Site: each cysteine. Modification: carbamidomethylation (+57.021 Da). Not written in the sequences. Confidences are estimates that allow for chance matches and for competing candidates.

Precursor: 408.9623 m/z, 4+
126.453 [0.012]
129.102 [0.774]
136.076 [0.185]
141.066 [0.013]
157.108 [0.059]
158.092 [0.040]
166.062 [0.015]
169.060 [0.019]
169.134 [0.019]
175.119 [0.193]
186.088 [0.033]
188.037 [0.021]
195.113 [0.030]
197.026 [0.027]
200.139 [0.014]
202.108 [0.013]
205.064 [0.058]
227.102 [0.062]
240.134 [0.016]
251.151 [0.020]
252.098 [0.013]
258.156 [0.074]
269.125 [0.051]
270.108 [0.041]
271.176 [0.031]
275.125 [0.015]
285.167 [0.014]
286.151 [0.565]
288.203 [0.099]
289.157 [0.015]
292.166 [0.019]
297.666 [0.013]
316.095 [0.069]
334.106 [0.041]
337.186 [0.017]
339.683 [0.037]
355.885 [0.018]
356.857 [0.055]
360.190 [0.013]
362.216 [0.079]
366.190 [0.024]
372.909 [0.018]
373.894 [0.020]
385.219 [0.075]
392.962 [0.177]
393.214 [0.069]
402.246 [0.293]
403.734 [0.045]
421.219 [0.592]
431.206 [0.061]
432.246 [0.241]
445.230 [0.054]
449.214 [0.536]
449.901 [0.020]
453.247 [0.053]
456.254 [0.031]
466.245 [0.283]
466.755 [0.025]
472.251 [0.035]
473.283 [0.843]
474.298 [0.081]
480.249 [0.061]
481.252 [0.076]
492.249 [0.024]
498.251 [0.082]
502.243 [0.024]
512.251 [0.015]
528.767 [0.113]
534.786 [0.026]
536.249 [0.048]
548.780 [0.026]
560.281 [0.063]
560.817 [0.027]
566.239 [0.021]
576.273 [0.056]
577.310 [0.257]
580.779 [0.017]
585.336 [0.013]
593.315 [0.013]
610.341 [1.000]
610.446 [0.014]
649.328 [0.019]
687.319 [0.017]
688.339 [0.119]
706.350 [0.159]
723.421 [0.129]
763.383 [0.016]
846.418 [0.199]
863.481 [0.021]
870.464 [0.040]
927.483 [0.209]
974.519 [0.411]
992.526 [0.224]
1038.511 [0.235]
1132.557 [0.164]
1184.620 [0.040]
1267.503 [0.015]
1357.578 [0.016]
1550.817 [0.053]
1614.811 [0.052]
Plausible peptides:
  REYKEGM[Oxidation]IHANIR	secure
Mods: oxidation on M7; Elemental formula: C69H113N23O21S; Error: -0.1 ppm; Share of listed intensity explained: 66%; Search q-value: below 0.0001; Protein: Methyltransferase (SMACR_09545, A0A8S8ZWZ3); Residues the ladder does not order: R1-E2
Fragment assignments: 175.119 -> y1+, 288.203 -> y2+, 402.246 -> y3+, 473.283 -> y4+, 610.341 -> y5+, 723.421 -> y6+, 362.216 -> y6++, 870.464 -> y7+, 927.483 -> y8+, 528.767 -> y9++, 1184.620 -> y10+, 449.901 -> y11+++, 286.151 -> b2+, 449.214 -> b3+, 577.310 -> b4+, 289.157 -> b4++, 706.350 -> b5+, 512.251 -> b8++, 580.779 -> b9++, 157.108 -> y1-H2O+, 158.092 -> y1-NH3+, 271.176 -> y2-NH3+, 385.219 -> y3-NH3+, 456.254 -> y4-NH3+, 593.315 -> y5-NH3+, 863.481 -> y8-CH4SO+, 992.526 -> y9-CH4SO+, 1038.511 -> y9-H2O+, 269.125 -> b2-NH3+, 431.206 -> b3-H2O+, 560.281 -> b4-NH3+, 688.339 -> b5-H2O+, 258.156 -> a2+, 421.219 -> a3+, 392.962 -> precursor-CH4SO++++, 186.088 -> internal-AN, 205.064 -> internal-GM[Oxidation], 251.151 -> internal-IH, 292.166 -> internal-YK, 316.095 -> internal-EGM[Oxidation]-H2O, 334.106 -> internal-EGM[Oxidation], 136.076 -> Imm-Y, 393.214 -> precursor-CH4SO++++ iso1

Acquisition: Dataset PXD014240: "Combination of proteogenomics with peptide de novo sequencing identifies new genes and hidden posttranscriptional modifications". Sample organism: Sordaria macrospora. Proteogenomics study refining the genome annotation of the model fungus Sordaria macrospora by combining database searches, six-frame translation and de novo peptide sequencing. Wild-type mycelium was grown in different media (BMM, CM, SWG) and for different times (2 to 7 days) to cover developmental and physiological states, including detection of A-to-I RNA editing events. Recorded for this sample: strain: R19027 (wild type); genotype: wild type; genome: PRJNA391581; material: mycelium; time: 7 days; medium: BMM liquid medium; method: trypsin digestion, pH 8. Digest: trypsin.